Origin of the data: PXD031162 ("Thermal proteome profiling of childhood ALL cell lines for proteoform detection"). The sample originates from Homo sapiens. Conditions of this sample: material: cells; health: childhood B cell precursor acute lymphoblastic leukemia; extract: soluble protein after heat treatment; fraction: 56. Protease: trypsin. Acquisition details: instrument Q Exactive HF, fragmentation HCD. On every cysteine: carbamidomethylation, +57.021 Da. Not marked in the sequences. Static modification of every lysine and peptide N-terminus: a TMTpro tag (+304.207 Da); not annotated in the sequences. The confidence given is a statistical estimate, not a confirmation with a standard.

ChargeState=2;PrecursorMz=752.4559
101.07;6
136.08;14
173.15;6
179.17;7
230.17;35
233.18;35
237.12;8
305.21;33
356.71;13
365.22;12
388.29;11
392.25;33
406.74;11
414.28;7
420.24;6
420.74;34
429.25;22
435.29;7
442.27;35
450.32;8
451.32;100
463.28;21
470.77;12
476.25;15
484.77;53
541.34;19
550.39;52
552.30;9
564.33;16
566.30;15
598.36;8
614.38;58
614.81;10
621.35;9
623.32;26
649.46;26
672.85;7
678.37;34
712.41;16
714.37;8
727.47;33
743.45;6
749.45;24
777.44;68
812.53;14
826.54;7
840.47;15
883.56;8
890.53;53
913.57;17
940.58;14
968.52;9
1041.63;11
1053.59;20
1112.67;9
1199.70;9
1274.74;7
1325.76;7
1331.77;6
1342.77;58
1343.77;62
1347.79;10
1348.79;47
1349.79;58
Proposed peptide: SATGGVIYK - 99%
Chemical formula: C56[13C]14H116N12[15N]4O19
Monoisotopic mass: 1502.8954 Da
Mass error: +1.2 ppm
Share of listed intensity explained: 41%
Protein: WD repeat-containing protein 91 (WDR91, A4D1P6)
Protein's organism: Homo sapiens
Precursor neutral mass: 1502.897 Da
Termini: one end was not made by the enzyme
Assigned peaks: 136.08 Y immonium, 305.21 cleaved tag, 392.25 b1, 435.29 a2, 451.32 y1, 463.28 b2, 564.33 b3, 614.38 y2, 621.35 b4, 678.37 b5, 727.47 y3, 743.45 prec-H2O++, 749.45 a6, 777.44 b6, 826.54 y4, 883.56 y5, 890.53 b7, 940.58 y6, 1041.63 y7, 1053.59 b8, 1112.67 y8